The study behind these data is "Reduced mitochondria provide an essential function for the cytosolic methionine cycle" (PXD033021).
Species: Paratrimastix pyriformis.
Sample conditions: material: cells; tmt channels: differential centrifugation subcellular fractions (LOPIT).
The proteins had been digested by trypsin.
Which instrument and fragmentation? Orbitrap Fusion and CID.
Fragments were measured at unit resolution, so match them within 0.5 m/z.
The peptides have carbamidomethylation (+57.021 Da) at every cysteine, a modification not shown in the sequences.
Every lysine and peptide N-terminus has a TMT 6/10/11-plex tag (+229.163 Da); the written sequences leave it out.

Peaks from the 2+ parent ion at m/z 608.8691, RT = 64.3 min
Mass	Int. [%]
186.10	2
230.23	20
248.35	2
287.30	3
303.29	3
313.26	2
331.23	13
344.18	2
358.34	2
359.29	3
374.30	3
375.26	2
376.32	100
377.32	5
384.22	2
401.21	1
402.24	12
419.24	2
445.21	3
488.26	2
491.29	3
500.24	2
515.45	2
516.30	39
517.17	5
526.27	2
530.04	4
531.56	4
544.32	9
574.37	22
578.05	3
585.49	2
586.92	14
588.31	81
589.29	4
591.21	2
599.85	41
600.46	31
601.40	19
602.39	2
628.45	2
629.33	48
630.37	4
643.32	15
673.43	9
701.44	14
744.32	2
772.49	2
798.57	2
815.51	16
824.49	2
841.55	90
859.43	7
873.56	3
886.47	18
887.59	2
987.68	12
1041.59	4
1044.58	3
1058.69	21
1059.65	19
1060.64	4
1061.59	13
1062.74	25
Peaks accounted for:
| m/z | ion |
|---|---|
| 376.32 | y1 |
| 841.55 | b6 |
| 588.31 | y3 |
| 629.33 | b4 |
| 599.85 | precursor-H2O^2+ |
| 516.30 | b3 |
| 886.47 | y6 |
| 815.51 | y5 |
| 701.44 | y4 |
| 331.23 | b1 |
| 402.24 | b2 |
| 517.17 | b3 isotope |
| 377.32 | y1 isotope |
| 589.29 | y3 isotope |
| 630.37 | b4 isotope |
| 303.29 | a1 |
| 491.29 | y2 |
| 359.29 | y1-NH3 |
| 374.30 | a2 |
| 824.49 | b6-NH3 |
| 488.26 | a3 |
| 887.59 | y6 isotope |
| 358.34 | y1-H2O |
| 384.22 | b2-H2O |
Likeliest peptide: TANLPDK - 0.99
Modified residues: only the fixed ones
Elemental formula: C48[13C]8H95N11[15N]2O16
Monoisotopic mass: 1215.7229 Da
Cleavages seen: 6 of 6
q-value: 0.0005
Protein match: Inositol 5-phosphatase 1 (PAPYR_5966, A0ABQ8UG99)
Location: 192-198
Measured neutral mass: 1215.724 Da